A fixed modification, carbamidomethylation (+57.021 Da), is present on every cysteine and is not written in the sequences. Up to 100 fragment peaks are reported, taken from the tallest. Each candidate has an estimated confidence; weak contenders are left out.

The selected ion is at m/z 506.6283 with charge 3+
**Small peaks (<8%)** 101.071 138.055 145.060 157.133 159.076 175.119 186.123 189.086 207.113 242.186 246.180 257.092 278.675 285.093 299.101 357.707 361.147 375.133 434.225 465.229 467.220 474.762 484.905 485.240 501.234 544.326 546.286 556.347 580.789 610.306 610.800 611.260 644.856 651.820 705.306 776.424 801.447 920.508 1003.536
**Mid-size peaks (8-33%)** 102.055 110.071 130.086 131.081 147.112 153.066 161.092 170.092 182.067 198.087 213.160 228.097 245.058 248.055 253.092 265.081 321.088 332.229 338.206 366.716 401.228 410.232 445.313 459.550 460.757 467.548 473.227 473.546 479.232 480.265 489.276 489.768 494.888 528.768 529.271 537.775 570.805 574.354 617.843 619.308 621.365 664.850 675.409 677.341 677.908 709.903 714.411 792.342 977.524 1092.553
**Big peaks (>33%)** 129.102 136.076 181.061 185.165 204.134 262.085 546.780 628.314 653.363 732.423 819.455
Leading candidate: VLAM[+15.9949]NESGKKVVVK (0.99)
Elemental formula: C66H120N18O20S
Share of listed intensity explained: 26%
Bonds covered: 6 of 13
Source protein: Small ribosomal subunit protein uS19 (rpsS, A0A7J5JAA7)
Residues: 19-32
Taxon: Bacteroides thetaiotaomicron
Observed mass: 1516.863 Da
Order not fixed by the main ion series: N5-V12
Annotated peaks: 147.112 y1+ | 246.180 y2+ | 544.326 y10++ | 617.843 y11++ | 653.363 y12++ | 709.903 y13++ | 213.160 b2+ | 129.102 y1-H2O+ | 130.086 y1-NH3+ | 621.365 y12-CH4SO++ | 677.908 y13-CH4SO++ | 529.271 b10-NH3++ | 185.165 a2+ | 102.055 E immonium
Probable co-eluting peptide: NM[+15.9949]YNGTSGTELKGK/3 at m/z 505.91, with 204.134 y2+ | 262.085 b2+ | 332.229 y3+ | 445.313 y4+ | 574.354 y5+ | 732.423 y7+ | 819.455 y8+ | 920.508 y9+ | 977.524 y10+

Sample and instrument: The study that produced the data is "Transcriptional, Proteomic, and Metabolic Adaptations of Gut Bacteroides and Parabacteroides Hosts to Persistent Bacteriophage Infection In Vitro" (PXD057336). Protein digestion was performed with trypsin. Instrument = Orbitrap Exploris 480; fragmentation = HCD.